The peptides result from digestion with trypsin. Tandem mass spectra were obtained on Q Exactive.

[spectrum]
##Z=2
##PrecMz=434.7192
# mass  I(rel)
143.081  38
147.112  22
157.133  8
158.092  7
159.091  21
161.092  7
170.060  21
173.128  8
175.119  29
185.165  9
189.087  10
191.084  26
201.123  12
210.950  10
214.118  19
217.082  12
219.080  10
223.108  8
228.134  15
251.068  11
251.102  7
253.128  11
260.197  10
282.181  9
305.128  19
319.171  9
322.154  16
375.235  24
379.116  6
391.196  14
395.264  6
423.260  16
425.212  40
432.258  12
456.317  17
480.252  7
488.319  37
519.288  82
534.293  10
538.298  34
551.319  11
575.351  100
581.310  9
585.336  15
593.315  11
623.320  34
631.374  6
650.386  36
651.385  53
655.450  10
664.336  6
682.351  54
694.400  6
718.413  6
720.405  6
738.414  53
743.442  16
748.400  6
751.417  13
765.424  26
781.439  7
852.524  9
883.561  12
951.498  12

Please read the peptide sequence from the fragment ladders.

A neutral mass of 867.424 Da follows from the precursor at m/z 434.7192 with charge 2+.

y series, C-terminal residue first, counted from water plus a proton (19.018):
y1 175.119: +156.101 = R
y3 319.171: +144.052 = a gap consistent with G + S
y4 432.258: +113.087 = L/I
y5 519.288: +87.030 = S
y6 682.351: +163.063 = Y
Spacing between the final y ion and MH+: 186.08 = W

Partial sequence: WYSL{144.052}R. Mass does not tell L from I, so L stands for either.

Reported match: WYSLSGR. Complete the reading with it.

- SG: calculated 144.053, observed 144.052
Peptide mass: 867.424 Da (calculated).

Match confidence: high, 99%
Peak assignments:
175.119	y1 +R
319.171	y3 +SG
432.258	y4 +L
519.288	y5 +S
682.351	y6 +Y
158.092	y1-NH3
664.336	y6-H2O
322.154	a2
159.091	immonium W